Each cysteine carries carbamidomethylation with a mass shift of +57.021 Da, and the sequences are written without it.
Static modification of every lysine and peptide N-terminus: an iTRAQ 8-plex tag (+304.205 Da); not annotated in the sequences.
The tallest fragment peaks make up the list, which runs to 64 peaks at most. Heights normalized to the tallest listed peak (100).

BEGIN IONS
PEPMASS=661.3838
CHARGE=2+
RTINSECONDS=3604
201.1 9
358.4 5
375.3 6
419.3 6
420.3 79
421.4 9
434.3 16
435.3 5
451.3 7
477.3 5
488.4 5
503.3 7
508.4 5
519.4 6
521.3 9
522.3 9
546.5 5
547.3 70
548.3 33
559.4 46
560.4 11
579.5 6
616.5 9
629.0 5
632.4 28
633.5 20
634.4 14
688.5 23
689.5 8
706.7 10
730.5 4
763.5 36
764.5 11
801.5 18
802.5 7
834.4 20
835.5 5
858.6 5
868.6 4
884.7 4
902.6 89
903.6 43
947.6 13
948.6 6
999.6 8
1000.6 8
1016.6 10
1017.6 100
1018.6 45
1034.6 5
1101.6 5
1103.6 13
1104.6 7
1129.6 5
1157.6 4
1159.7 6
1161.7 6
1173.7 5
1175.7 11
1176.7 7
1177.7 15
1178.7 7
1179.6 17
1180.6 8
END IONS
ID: DTIEALSLR (0.99)
Modified residues: only the fixed ones
Calculated monoisotopic mass: 1320.7556 Da
Share of listed intensity explained: 48%
Bonds covered: 7 of 8
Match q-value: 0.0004
Protein match: Threonine synthase-like 2 (Thnsl2, Q5M7T9)
Residues: 467-475
Order not fixed by the main ion series: L8-R9
Peak annotations: y3 = 375.3; y4 = 488.4; y5 = 559.4; y6 = 688.5; y7 = 801.5; y8 = 902.6; b1 = 420.3; b2 = 521.3; b3 = 634.4; b4 = 763.5; b5 = 834.4; b6 = 947.6; b7 = 1034.6; y8-H2O = 884.7; b2-H2O = 503.3; b3-H2O = 616.5; b7-H2O = 1016.6; b8-H2O = 1129.6; b1 isotope = 421.4; y5 isotope = 560.4; y6 isotope = 689.5; b4 isotope = 764.5; y7 isotope = 802.5; b5 isotope = 835.5; y8 isotope = 903.6; b6 isotope = 948.6

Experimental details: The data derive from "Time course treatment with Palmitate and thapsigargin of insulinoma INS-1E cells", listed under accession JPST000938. The sample was obtained from Rattus rattus. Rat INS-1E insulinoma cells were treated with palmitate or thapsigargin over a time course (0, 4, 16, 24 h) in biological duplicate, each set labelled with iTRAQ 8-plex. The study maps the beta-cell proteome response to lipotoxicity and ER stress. Conditions of this sample: material: INS-1E insulinoma cells; strain: INS-1E. The proteins were cleaved with trypsin. Tandem mass spectra were obtained on LTQ Orbitrap Velos by means of CID fragmentation. Fragments were measured at unit resolution, so match them within 0.5 m/z.